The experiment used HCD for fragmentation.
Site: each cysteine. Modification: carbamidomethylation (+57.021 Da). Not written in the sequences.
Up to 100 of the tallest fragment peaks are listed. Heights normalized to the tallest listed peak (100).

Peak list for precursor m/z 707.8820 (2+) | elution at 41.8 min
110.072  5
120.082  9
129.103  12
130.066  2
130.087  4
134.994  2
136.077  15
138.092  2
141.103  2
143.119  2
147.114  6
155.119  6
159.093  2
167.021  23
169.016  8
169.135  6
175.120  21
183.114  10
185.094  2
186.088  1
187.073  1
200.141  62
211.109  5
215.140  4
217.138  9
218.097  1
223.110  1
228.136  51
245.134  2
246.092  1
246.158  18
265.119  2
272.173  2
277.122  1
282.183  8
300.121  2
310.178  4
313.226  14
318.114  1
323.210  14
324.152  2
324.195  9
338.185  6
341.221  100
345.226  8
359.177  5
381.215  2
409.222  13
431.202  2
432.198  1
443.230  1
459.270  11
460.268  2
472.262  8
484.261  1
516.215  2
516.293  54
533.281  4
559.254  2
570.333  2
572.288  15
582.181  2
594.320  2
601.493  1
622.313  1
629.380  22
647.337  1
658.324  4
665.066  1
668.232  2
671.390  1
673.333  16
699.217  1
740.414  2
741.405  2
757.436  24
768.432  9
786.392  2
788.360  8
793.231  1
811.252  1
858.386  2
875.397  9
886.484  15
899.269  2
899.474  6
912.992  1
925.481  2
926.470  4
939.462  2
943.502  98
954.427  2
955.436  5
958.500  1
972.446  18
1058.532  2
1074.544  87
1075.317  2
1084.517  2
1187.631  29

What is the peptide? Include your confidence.
NLLMGEQLGNVAR (0.99)

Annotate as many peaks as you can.
175.120  y1
187.073  int. GE
200.141  a2
211.109  b2-NH3
217.138  int. LM-CO
228.136  b2
245.134  int. LM
246.158  y2
313.226  a3
318.114  int. MGE
323.210  b3-H2O
324.195  b3-NH3
341.221  b3
345.226  y3
431.202  int. LMGE
459.270  y4
472.262  b4
516.293  y5
594.320  y11^2
629.380  y6
658.324  b6
740.414  y7-NH3
757.436  y7
786.392  b7
886.484  y8
899.474  b8
926.470  y9-NH3
939.462  b9-NH3
943.502  y9
1074.544  y10
1187.631  y11